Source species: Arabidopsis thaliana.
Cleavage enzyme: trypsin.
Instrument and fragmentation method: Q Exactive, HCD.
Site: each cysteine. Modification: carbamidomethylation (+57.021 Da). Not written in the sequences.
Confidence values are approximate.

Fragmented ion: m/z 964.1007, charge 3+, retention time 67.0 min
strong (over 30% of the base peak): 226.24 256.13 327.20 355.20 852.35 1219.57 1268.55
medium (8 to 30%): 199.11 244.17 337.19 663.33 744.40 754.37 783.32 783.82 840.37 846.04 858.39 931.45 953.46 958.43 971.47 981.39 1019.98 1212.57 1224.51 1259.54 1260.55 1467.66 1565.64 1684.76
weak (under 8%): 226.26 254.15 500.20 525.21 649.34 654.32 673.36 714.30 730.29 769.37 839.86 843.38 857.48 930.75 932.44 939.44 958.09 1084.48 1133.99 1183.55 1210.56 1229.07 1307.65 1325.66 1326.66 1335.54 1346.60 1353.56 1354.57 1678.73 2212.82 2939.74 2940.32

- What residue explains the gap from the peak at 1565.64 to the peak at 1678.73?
  The gap amounts to 113.09; the matching residue is leucine or isoleucine (L/I) at residue mass 113.08.

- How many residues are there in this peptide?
  The peptide is 27 residues long.

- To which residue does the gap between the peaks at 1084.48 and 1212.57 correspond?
  That is a gap of 128.09, so it matches lysine (K) (residue mass 128.09).

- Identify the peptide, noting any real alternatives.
  1. TPGVPGDETTEKLPDESGVEPTENS[Phospho]PK | 99%

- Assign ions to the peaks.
  b2 199.11; y2 244.17; int. PGV 254.15; b3 256.13; a4 327.20; b4-H2O 337.19; b4 355.20; int. PGDET 500.20; y4 525.21; b13-H2O^2 654.32; b13^2 663.33; y7-H3PO4 754.37; b15^2 769.37; y14^2 783.32; y14^2 isotope 783.82; y15^2 839.86; y7 852.35; precursor-H3PO4^3 931.45; precursor-H2O^3 958.09; precursor-NH3^3 958.43; y8 981.39; b20^2 1019.98; b11 1084.48; y20^2 1133.99; b23^2 1183.55; b12 1212.57; y23-H3PO4^2 1219.57; y11 1224.51; y23-H2O^2 1259.54; y23^2 1268.55; b13-H2O 1307.65; b13 1325.66; b13 isotope 1326.66; y12-H2O 1335.54; y25^2 1346.60; y12 1353.56; y12 isotope 1354.57; y14-H3PO4 1467.66; y14 1565.64; y15 1678.73

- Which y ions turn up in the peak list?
  y2, y4, y7, y8, y11, y12, y14, y15, y20, y23 and y25.

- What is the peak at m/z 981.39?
  The ion y8 gives the peak at m/z 981.39; it corresponds to the last 8 residues (EPTENSPK), charge 1+.

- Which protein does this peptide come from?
  SIT4 phosphatase-associated family protein (At1g30470, F4I6B2), residues 715 to 741 (other genes whose proteins hold it: 2).

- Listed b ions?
  b2, b3, b4, b11, b12, b13, b15, b20 and b23.